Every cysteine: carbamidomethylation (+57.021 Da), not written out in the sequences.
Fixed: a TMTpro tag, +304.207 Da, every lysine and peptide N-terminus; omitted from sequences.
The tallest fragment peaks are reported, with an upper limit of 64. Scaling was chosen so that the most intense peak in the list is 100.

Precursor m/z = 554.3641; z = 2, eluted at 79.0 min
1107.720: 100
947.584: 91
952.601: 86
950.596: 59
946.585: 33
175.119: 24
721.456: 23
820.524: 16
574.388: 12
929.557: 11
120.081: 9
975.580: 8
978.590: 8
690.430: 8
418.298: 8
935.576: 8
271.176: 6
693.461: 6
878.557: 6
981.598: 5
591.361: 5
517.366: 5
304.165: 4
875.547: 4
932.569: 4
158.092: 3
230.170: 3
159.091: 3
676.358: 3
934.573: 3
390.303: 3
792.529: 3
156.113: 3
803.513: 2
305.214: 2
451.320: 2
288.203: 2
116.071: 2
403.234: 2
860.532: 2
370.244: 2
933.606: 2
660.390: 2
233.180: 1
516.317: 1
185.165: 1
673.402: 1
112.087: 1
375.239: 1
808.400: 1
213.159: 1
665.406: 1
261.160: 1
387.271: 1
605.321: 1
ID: LVGFVIR, 0.70; or LVGFVLR, 0.25
Annotated peaks under the best match: 1107.720: parent+; 175.119: y1+; 721.456: b4+; 820.524: b5+; 574.388: b3+; 120.081: immonium F; 690.430: y6+; 418.298: b1+; 271.176: y2-NH3+; 693.461: a4+; 591.361: y5+; 517.366: b2+; 304.165: internal-VGF; 158.092: y1-NH3+; 390.303: a1+; 792.529: a5+; 305.214: intact tag; 288.203: y2+; 403.234: internal-VGFV; 370.244: y3-NH3+; 933.606: b6+; 673.402: y6-NH3+; 112.087: immonium R-NH3; 387.271: y3+

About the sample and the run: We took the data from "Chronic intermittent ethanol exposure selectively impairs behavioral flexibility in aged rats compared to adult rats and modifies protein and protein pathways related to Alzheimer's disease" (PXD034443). Sample organism: Rattus norvegicus. Recorded for this sample: material: hippocampus; time: young adult (8 weeks old at start); tmt mix: ethanol gavage and water gavage rats; fraction: 24. Proteins were subjected to digestion with trypsin. MS instrument: Q Exactive HF.